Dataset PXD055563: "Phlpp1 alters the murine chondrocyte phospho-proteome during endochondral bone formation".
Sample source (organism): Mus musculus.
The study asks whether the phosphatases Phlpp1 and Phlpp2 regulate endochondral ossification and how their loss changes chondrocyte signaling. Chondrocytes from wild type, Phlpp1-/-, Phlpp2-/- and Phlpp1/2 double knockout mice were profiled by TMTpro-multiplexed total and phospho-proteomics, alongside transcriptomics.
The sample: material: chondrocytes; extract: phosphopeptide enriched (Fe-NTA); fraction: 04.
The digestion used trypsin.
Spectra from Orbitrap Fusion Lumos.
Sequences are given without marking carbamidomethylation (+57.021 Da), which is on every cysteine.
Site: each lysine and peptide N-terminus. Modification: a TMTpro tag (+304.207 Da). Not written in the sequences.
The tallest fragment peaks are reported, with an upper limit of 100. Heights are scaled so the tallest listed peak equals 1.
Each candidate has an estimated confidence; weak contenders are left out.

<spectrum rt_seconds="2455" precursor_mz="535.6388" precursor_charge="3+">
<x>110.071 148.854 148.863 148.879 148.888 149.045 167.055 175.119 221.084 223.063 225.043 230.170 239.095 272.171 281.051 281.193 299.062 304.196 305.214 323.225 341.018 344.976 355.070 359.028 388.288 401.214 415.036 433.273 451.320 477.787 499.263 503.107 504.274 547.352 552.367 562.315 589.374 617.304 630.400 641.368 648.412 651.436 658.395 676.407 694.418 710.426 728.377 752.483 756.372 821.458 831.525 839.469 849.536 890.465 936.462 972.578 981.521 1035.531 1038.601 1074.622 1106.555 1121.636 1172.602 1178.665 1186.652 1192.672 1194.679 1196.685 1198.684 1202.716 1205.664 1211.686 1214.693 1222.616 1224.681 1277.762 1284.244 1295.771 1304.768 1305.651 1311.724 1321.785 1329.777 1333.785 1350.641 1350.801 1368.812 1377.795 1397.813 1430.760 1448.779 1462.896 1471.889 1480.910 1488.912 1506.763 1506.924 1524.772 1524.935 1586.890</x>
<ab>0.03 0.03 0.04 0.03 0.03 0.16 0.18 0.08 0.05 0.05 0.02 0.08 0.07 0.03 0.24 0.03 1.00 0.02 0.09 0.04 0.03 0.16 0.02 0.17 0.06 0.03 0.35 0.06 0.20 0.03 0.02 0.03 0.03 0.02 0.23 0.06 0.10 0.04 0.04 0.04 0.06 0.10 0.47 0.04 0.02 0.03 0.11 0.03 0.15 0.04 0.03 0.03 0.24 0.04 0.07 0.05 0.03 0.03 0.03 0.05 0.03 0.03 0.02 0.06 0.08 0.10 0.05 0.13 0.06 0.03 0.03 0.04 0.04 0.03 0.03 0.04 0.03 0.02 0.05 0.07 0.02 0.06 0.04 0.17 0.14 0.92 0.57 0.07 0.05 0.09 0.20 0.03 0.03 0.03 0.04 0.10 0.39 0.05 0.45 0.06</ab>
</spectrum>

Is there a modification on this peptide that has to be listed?
Modified: yes (phosphorylation on S3).

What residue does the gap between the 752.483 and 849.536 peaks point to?
The difference is 97.053, which corresponds to proline (P), residue mass 97.053.

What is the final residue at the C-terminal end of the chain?
Lysine (K).

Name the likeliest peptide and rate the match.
{"QRS[Phospho]PTVTK": "confident"}

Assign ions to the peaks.
305.214,whole tag
433.273,b1
451.320,y1
552.367,y2
589.374,b2
651.436,y3
658.395,b3-H3PO4
728.377,a3
752.483,y4
756.372,b3
831.525,y5-H2O
849.536,y5
936.462,b5-H2O
1035.531,b6-H2O

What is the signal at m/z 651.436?
mz=651.436; ion=y3; description=the last 3 residues (VTK), charge 1+

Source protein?
Serine/arginine repetitive matrix protein 1 (Srrm1, Q52KI8), residues 662 to 669.